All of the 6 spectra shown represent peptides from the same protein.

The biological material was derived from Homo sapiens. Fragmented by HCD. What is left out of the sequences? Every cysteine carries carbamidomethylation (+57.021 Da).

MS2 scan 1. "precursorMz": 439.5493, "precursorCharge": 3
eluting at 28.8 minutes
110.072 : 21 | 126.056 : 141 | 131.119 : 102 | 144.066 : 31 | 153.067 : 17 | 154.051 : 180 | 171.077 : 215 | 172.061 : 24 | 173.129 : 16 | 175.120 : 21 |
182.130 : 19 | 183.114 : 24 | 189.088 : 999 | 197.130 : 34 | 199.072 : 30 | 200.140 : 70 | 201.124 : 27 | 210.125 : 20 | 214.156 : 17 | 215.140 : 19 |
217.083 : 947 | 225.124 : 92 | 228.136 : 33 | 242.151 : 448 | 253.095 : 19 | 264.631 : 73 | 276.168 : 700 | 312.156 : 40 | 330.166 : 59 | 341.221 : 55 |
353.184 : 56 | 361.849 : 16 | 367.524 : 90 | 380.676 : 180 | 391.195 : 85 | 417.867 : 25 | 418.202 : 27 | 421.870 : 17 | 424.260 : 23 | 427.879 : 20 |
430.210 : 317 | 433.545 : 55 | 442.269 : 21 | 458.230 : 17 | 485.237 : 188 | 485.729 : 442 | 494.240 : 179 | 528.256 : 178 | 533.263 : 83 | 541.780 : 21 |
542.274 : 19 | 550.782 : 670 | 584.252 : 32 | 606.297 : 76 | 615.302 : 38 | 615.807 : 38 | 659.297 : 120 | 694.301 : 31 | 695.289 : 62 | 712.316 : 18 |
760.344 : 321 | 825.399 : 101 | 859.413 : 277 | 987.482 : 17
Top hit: SELQVTMHDTR [very strong]
Ion assignments:
175.120  y1
276.168  y2
391.195  y3
528.256  y4
264.631  y4^2
659.297  y5
760.344  y6
380.676  y6^2
859.413  y7
430.210  y7^2
987.482  y8
494.240  y8^2
550.782  y9^2
367.524  y9^3
615.302  y10^2
217.083  b2
330.166  b3
458.230  b4
485.237  y8-H2O^2
485.729  y8-NH3^2
541.780  y9-H2O^2
542.274  y9-NH3^2
606.297  y10-H2O^2
199.072  b2-H2O
312.156  b3-H2O
189.088  a2
433.545  parent-H2O^3
173.129  int(VT-CO)
183.114  int(VT-H2O)
200.140  int(QV-CO)
201.124  int(VT)
214.156  int(LQ-CO)
228.136  int(QV)
242.151  int(LQ)
253.095  int(HD)
341.221  int(LQV)
442.269  int(LQVT)
110.072  immonium H
615.807  y10^2 13C

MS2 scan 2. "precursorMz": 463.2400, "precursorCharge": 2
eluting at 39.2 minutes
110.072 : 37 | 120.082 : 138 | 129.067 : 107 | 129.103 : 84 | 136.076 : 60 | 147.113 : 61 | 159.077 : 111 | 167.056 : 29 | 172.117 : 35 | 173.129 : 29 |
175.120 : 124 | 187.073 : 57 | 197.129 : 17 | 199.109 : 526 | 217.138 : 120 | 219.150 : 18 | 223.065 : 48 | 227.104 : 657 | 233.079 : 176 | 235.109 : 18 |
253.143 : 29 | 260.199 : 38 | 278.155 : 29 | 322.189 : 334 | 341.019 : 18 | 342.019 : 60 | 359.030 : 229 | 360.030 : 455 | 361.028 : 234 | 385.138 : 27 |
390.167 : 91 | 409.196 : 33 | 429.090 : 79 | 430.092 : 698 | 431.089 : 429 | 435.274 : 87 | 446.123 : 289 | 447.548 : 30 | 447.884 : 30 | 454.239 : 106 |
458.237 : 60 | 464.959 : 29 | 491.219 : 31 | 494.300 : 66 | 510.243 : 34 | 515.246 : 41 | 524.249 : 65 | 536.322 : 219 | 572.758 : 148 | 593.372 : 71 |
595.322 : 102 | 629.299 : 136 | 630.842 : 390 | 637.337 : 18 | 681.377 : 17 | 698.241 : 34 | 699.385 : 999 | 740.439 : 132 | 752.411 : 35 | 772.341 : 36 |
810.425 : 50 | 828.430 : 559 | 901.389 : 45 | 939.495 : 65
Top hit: PEYTLFR [strong]
Ion assignments:
175.120  y1
322.189  y2
435.274  y3
536.322  y4
699.385  y5
828.430  y6
227.104  b2
390.167  b3
491.219  b4
681.377  y5-H2O
810.425  y6-H2O
199.109  a2
454.239  parent-H2O^2
120.082  immonium F
136.076  immonium Y

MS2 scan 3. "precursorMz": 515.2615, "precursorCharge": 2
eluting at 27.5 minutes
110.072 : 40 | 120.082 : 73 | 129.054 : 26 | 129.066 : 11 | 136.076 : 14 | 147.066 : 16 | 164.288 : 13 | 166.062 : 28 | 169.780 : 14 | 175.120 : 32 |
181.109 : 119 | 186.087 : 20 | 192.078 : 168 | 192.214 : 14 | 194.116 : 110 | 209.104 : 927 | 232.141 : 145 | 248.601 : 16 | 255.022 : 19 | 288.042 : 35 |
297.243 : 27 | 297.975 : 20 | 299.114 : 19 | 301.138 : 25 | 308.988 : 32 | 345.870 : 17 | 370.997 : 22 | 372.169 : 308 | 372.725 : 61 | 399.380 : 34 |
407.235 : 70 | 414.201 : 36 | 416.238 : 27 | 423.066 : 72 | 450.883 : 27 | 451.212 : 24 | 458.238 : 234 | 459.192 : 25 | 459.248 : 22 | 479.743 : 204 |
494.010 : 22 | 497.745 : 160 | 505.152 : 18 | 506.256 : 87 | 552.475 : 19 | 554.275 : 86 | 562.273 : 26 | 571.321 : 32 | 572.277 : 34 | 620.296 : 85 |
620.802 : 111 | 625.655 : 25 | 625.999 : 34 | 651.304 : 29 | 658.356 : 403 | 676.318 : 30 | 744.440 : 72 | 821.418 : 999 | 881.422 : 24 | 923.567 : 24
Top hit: AHYSLPEGR [very strong]
Ion assignments:
175.120  y1
232.141  y2
458.238  y4
571.321  y5
658.356  y6
821.418  y7
479.743  y8^2
209.104  b2
372.169  b3
554.275  b5-H2O
181.109  a2
506.256  parent-H2O^2
110.072  immonium H
136.076  immonium Y

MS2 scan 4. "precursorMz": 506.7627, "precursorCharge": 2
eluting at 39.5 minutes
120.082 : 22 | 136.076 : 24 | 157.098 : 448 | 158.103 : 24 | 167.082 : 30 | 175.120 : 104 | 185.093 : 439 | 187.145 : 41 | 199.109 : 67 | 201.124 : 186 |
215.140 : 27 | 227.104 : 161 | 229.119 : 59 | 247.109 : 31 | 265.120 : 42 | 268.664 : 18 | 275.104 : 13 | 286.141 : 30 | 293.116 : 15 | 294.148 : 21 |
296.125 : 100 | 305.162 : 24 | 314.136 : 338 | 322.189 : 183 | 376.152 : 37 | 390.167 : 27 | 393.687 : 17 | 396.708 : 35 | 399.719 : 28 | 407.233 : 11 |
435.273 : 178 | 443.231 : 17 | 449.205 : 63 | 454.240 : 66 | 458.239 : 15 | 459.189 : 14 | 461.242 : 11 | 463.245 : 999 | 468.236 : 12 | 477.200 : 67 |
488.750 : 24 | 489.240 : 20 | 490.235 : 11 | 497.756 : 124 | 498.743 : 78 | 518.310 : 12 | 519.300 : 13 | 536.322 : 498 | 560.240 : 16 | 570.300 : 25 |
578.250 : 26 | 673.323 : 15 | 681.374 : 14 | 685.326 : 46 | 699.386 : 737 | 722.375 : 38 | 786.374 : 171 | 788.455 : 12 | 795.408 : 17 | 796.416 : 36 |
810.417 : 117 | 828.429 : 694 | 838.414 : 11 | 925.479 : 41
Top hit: SPEYTLFR [very strong]
Ion assignments:
175.120  y1
322.189  y2
435.273  y3
536.322  y4
268.664  y4^2
699.386  y5
828.429  y6
925.479  y7
463.245  y7^2
185.093  b2
314.136  b3
477.200  b4
578.250  b5
305.162  y2-NH3
518.310  y4-H2O
519.300  y4-NH3
681.374  y5-H2O
810.417  y6-H2O
454.240  y7-H2O^2
167.082  b2-H2O
296.125  b3-H2O
459.189  b4-H2O
560.240  b5-H2O
673.323  b6-H2O
157.098  a2
286.141  a3
449.205  a4
497.756  parent-H2O^2
187.145  int(TL-CO)
199.109  int(PE-CO)
215.140  int(TL)
227.104  int(PE)
247.109  int(YT-H2O)
265.120  int(YT)
275.104  int(EY-H2O)
293.116  int(EY)
390.167  int(PEY)
120.082  immonium F
136.076  immonium Y
158.103  a2 13C

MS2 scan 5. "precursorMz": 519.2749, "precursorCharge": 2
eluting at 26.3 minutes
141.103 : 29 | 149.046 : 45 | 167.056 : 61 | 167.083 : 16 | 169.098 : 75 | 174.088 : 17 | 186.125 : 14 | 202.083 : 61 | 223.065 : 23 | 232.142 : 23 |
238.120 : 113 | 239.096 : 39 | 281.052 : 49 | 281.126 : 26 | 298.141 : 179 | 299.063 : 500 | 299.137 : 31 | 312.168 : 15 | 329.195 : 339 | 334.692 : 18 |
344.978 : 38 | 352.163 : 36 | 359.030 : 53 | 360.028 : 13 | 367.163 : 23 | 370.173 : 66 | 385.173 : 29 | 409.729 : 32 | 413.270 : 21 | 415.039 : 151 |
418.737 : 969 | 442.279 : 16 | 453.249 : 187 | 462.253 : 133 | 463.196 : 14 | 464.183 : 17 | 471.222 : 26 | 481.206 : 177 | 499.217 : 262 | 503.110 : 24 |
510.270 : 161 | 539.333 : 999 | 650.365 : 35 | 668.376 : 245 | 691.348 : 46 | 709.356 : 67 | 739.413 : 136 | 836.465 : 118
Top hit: GGSPAEPIPGR [very strong]
Ion assignments:
232.142  y2
329.195  y3
442.279  y4
539.333  y5
668.376  y6
334.692  y6^2
739.413  y7
836.465  y8
418.737  y8^2
462.253  y9^2
202.083  b3
299.137  b4
370.173  b5
499.217  b6
709.356  b8
312.168  y3-NH3
650.365  y6-H2O
409.729  y8-H2O^2
453.249  y9-H2O^2
281.126  b4-H2O
352.163  b5-H2O
481.206  b6-H2O
691.348  b8-H2O
174.088  a3
471.222  a6
510.270  parent-H2O^2
141.103  int(PA-CO)
169.098  int(PA)
298.141  int(PAE)
385.173  int(SPAE)

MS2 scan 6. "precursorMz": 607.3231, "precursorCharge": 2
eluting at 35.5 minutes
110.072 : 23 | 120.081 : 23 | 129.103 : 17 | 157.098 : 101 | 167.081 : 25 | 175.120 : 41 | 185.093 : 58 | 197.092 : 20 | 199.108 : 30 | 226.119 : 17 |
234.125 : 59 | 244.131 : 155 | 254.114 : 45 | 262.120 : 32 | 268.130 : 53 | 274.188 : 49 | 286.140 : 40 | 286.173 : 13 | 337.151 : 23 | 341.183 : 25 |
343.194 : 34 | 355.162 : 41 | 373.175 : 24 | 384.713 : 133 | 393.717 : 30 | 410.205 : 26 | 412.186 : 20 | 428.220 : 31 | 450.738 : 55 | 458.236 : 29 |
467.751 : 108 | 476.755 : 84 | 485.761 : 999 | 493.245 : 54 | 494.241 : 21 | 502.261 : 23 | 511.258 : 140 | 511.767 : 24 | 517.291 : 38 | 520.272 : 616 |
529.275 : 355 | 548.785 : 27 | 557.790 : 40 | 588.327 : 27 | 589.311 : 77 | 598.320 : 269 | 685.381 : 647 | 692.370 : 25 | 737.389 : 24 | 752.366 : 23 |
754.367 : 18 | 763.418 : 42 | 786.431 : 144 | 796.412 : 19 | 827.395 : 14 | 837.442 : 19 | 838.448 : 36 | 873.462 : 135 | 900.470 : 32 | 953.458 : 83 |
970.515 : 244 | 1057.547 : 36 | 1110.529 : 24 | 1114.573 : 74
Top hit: VGSPSTPAGWVR [very strong]
Ion assignments:
175.120  y1
274.188  y2
517.291  y4
588.327  y5
685.381  y6
343.194  y6^2
786.431  y7
393.717  y7^2
873.462  y8
970.515  y9
485.761  y9^2
1057.547  y10
529.275  y10^2
1114.573  y11
557.790  y11^2
157.098  b2
244.131  b3
341.183  b4
428.220  b5
384.713  y7-H2O^2
476.755  y9-H2O^2
520.272  y10-H2O^2
548.785  y11-H2O^2
226.119  b3-H2O
410.205  b5-H2O
511.258  b6-H2O
129.103  a2
598.320  parent-H2O^2
167.081  int(SP-H2O)
185.093  int(SP)
199.108  int(TP)
268.130  int(PST-H2O)
286.140  int(PST)
373.175  int(SPST)

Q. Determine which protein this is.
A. Basal cell adhesion molecule (BCAM, P50895).

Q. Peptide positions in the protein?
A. SELQVTMHDTR (86-96), AHYSLPEGR (239-247), VGSPSTPAGWVR (271-282), SPEYTLFR (298-305), PEYTLFR (299-305), GGSPAEPIPGR (489-499).

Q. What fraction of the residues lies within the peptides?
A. That is 51 of 628 residues, so 8%.